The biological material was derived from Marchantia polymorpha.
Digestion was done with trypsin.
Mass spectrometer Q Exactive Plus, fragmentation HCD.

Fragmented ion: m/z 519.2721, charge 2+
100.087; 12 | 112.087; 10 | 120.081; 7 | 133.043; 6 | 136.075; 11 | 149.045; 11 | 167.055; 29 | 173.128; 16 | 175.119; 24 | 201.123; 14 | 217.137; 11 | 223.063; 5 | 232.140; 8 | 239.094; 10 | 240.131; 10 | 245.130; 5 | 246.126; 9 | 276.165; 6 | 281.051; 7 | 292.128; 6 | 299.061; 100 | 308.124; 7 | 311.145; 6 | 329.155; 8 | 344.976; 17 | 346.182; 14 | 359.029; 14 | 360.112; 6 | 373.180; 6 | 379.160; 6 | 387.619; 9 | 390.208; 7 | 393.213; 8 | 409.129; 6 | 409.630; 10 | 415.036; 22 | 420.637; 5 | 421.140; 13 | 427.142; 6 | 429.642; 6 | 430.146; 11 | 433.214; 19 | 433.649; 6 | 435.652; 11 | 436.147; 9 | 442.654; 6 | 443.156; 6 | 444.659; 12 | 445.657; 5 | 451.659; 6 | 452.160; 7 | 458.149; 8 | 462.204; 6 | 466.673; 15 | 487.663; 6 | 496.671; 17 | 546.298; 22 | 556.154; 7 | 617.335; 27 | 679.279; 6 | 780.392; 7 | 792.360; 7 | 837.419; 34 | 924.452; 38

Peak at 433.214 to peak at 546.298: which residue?
The residue mass of leucine or isoleucine (L/I) is 113.084, which matches the gap of 113.084.

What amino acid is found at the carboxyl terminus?
R, arginine.

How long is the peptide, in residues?
Its length is 11 residues.

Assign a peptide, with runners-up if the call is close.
{"ISGYALSGGGR": "99%"}

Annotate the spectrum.
m/z 112.087: R-NH3 immonium
m/z 136.075: Y immonium
m/z 173.128: a2
m/z 175.119: y1
m/z 201.123: b2
m/z 232.140: y2
m/z 240.131: b3-H2O
m/z 292.128: GYA internal
m/z 308.124: SGY internal
m/z 329.155: y4-NH3
m/z 346.182: y4
m/z 379.160: SGYA internal
m/z 433.214: y5
m/z 546.298: y6
m/z 617.335: y7
m/z 780.392: y8
m/z 837.419: y9
m/z 924.452: y10

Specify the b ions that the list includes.
b2.

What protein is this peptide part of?
Sulfite oxidase (AXG93_4101s1180, A0A176VCV4), residues 287 to 297; number of other genes with the same peptide: 1.